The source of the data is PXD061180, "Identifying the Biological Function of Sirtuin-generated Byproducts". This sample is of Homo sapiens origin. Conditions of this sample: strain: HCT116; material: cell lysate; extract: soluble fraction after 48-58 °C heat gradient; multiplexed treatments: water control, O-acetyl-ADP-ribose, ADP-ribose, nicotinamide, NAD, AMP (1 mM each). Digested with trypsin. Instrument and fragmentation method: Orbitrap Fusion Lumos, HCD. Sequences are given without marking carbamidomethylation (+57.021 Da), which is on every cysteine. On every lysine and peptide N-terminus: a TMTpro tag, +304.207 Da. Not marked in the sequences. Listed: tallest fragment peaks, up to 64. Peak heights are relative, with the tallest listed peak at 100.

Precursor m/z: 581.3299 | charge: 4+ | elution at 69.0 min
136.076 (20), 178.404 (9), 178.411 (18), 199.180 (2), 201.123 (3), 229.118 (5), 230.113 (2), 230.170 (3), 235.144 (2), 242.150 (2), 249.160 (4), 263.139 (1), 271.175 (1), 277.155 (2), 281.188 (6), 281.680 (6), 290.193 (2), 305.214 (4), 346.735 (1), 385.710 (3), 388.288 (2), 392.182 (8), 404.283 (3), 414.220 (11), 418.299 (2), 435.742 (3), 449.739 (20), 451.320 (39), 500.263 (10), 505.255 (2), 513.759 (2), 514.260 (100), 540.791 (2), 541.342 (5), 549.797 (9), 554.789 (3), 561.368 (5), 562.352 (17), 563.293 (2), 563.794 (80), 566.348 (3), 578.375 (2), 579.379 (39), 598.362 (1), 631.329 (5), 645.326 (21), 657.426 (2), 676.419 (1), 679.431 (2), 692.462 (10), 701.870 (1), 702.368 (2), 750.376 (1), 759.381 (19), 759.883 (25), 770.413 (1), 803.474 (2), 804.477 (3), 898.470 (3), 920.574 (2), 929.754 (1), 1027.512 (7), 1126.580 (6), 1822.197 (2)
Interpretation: VHGGDGAEVYIDLLQK - secure
Modified residues: only the fixed ones; Monoisotopic mass: 2321.2876 Da; Precursor mass error: +1.2 ppm; Backbone bonds with an ion: 14 of 15; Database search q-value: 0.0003; Organism: Homo sapiens; Order not fixed by the main ion series: G4-D5
Interpreted peaks: 136.076: immonium Y; 201.123: int EV-CO; 229.118: int EV; 235.144: int VY-CO; 242.150: int LQ; 249.160: int YI-CO; 263.139: int VY; 271.175: b2 2+; 277.155: int YI; 281.680: y2-NH3 2+; 290.193: y2 2+; 305.214: tag ion; 346.735: y3 2+; 385.710: b5 2+; 392.182: int EVY; 404.283: b1; 414.220: b6 2+; 449.739: b7 2+; 451.320: y1; 505.255: b8-H2O 2+; 514.260: b8 2+; 541.342: b2; 554.789: b9-H2O 2+; 561.368: y2-H2O; 562.352: y2-NH3; 563.794: b9 2+; 579.379: y2; 598.362: b3; 645.326: b10 2+; 692.462: y3; 701.870: b11 2+; 702.368: b11 2+ 13C; 750.376: b12-H2O 2+; 759.381: b12 2+; 759.883: b12 2+ 13C; 770.413: b5; 898.470: b7; 920.574: y5; 1027.512: b8; 1126.580: b9